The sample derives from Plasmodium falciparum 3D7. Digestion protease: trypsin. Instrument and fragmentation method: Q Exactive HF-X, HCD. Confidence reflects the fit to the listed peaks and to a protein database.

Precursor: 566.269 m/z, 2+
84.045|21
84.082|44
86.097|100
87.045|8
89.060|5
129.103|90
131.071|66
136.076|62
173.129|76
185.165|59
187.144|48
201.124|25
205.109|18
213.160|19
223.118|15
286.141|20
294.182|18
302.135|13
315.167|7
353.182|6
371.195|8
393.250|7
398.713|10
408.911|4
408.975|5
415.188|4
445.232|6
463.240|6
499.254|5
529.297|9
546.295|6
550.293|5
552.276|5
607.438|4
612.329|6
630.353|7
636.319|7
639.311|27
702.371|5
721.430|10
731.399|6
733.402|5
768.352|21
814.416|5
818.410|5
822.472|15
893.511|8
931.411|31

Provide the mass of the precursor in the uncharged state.
1130.523 Da, calculated as (m/z − 1.00728) × 2.

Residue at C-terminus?
Arginine, R.

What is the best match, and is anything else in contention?
1. SLYESFETR - secure

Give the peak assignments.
{"84.045": "Imm-E-H2O", "86.097": "Imm-L/I", "136.076": "Imm-Y", "173.129": "a2", "201.124": "b2", "552.276": "y4", "639.311": "y5", "768.352": "y6", "931.411": "y7"}

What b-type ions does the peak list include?
b2.

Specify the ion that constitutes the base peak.
That peak, m/z 86.097, is Imm-L/I: the immonium ion of leucine or isoleucine.